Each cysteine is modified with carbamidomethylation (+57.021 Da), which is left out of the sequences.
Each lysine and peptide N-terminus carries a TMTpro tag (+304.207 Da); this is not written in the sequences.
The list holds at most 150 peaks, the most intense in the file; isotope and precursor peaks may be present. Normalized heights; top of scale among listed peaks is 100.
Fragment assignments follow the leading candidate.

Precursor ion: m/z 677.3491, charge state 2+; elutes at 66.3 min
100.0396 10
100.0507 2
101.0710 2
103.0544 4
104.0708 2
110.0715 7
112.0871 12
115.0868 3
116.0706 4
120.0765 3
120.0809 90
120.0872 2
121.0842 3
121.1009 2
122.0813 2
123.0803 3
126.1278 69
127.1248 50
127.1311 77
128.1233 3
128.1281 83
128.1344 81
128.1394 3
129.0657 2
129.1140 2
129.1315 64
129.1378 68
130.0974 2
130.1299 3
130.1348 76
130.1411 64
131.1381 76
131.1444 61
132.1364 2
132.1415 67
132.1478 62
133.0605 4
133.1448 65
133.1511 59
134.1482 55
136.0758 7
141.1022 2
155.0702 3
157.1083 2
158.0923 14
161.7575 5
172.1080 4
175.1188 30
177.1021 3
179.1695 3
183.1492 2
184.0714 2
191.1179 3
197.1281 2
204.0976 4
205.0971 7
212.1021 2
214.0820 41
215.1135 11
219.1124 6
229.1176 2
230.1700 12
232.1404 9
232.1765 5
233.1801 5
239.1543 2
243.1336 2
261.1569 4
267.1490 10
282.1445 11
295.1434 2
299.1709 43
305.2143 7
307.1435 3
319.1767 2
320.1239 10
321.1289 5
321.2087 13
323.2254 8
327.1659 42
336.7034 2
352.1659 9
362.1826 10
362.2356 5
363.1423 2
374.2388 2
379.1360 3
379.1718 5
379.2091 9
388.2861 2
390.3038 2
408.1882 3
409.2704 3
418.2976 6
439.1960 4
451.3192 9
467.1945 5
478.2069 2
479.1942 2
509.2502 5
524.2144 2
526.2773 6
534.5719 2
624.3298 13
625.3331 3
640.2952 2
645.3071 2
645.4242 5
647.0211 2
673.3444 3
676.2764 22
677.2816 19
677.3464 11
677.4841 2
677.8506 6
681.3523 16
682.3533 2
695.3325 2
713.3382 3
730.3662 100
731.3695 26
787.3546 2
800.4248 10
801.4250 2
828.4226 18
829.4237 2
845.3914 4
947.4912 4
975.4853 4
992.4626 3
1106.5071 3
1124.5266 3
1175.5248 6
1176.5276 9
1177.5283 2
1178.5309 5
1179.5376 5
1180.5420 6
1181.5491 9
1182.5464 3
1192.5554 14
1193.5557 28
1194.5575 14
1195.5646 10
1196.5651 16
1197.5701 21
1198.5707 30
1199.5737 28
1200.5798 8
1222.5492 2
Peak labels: 112.0871 imm(R-NH3), 120.0809 imm(F), 121.0842 imm(F) M+1, 126.1278 reporter, 127.1248 reporter, 127.1311 reporter, 128.1233 reporter, 128.1281 reporter, 128.1344 reporter, 128.1394 reporter, 129.1140 imm(R), 129.1315 reporter, 129.1378 reporter, 130.1299 reporter, 130.1348 reporter, 130.1411 reporter, 131.1381 reporter, 131.1444 reporter, 132.1364 reporter, 132.1415 reporter, 132.1478 reporter, 133.1448 reporter, 133.1511 reporter, 134.1482 reporter, 157.1083 y(1)-H2O, 158.0923 y(1)-NH3, 175.1188 y(1), 215.1135 y(2)-NH3, 232.1404 y(2), 305.2143 whole tag, 320.1239 int. FDG, 321.1289 int. FDG M+1, 352.1659 int. GFF, 362.1826 y(3)-NH3, 362.2356 b(1), 379.2091 y(3), 467.1945 int. FDGF, 509.2502 y(4)-NH3, 526.2773 y(4), 624.3298 b(3), 625.3331 b(3) M+1, 673.3444 y(5), 677.3464 p²⁺, 677.8506 p²⁺ M+1, 681.3523 b(4), 682.3533 b(4) M+1, 713.3382 y(6)-NH3, 730.3662 y(6), 731.3695 y(6) M+1, 800.4248 a(5), 801.4250 a(5) M+1, 828.4226 b(5), 829.4237 b(5) M+1, 845.3914 y(7), 947.4912 a(6), 975.4853 b(6), 992.4626 y(8)
Candidate peptides:
  GFDGFFFGR (0.99)
Mods: only the fixed ones; Monoisotopic mass: 1352.6838 Da; Matched intensity: 71%; Bond coverage: 8 of 8; Organism: Homo sapiens; Measured neutral mass: 1352.684 Da; Peptide ends: one end was not made by the enzyme

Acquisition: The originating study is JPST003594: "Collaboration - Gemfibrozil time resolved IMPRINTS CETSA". organism=Homo sapiens. Recorded for this sample: strain: PC3; fraction: 18. The proteins had been digested by trypsin. Spectra were recorded on Q Exactive using HCD fragmentation.